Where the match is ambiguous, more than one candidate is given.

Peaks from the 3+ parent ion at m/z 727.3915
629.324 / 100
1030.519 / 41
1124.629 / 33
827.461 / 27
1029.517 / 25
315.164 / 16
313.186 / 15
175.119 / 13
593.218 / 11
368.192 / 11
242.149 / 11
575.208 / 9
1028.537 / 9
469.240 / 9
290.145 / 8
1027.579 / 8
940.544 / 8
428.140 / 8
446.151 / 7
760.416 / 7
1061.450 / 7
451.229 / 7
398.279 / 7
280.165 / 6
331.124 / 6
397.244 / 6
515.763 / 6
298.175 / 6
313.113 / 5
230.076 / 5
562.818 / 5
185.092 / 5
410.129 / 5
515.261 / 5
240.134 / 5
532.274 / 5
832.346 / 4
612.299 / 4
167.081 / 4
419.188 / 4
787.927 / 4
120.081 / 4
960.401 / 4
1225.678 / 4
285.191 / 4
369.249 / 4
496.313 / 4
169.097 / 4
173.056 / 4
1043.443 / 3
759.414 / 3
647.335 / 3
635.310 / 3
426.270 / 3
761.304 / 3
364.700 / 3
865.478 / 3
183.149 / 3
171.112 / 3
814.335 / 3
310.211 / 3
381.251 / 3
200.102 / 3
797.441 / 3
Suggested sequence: (ac)-ANATLTVLETPSLVVPLEDR
Match confidence: 0.90
Other possibilities: none
Formula: C96H162N24O33 | Monoisotopic mass: 2179.1736 Da | Share of listed intensity explained: 49% | Protein: Leucine-rich repeats and immunoglobulin-like domains protein 1 (LRIG1, Q96JA1) | Precursor neutral mass: 2179.153 Da | Stretches of unproven order: A1-E9
Assigned peaks: int. PS-H2O 167.081; y1 175.119; int. PS 185.092; a2 200.102; int. PSL-H2O 280.165; y2 290.145; int. PSL 298.175; int. VPL 310.211; y5++ 315.164; y6++ 364.700; int. PSLV 397.244; y3 419.188; int. PSLVV 496.313; y4 532.274; y10++ 562.818; y5-NH3 612.299; y5 629.324; y7 827.461; y8 940.544; y9 1027.579; y10 1124.629; y11 1225.678
Likely also present: GLAALPGDLPSWTR [z=2] - b2 171.112; b3 242.149; b4 313.186; b5 426.270; y6 759.414

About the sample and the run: The biological source of the sample is Homo sapiens. The technique used to fragment the peptides was HCD.